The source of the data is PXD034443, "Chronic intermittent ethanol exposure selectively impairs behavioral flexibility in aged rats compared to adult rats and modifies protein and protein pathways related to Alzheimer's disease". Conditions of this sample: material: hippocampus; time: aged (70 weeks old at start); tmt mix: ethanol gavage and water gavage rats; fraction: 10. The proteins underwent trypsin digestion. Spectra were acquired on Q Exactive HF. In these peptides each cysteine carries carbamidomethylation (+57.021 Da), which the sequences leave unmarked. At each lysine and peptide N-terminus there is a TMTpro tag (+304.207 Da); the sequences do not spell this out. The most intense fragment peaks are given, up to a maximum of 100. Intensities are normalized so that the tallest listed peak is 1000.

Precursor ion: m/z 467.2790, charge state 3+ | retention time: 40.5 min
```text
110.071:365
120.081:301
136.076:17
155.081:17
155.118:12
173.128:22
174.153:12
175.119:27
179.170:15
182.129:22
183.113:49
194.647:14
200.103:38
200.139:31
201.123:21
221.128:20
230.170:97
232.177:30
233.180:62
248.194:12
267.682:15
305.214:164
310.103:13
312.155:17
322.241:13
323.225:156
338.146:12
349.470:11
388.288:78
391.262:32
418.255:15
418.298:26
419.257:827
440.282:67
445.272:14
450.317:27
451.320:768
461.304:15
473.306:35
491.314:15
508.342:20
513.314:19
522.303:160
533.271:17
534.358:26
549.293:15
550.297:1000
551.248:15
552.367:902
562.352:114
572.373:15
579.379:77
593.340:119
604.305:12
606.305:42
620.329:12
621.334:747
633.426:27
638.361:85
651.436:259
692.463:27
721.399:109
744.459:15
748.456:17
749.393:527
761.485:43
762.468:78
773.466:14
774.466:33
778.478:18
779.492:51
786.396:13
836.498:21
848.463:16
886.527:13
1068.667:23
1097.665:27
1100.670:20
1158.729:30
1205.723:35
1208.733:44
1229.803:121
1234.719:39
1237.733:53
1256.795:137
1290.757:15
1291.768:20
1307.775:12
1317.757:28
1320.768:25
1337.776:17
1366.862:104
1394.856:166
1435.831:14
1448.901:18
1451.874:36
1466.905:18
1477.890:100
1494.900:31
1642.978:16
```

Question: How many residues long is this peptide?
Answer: The peptide is 7 residues long.

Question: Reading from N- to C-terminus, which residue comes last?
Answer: That is lysine (K).

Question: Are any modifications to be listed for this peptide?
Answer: None.

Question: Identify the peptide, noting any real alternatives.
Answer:
1) NMAQVTK | 99%

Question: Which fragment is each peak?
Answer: int VT-CO = 173.128, int VT-H2O = 183.113, int AQ = 200.103, int VT = 201.123, y2-H2O(2+) = 267.682, tag ion = 305.214, a1 = 391.262, b1 = 419.257, y1 = 451.320, a2 = 522.303, b2-NH3 = 533.271, y2-H2O = 534.358, b2 = 550.297, y2 = 552.367, a3 = 593.340, b3-NH3 = 604.305, b3 = 621.334, y3-H2O = 633.426, y3 = 651.436, a4 = 721.399, b4 = 749.393, y4-H2O = 761.485, y4-NH3 = 762.468, y4 = 779.492, b5 = 848.463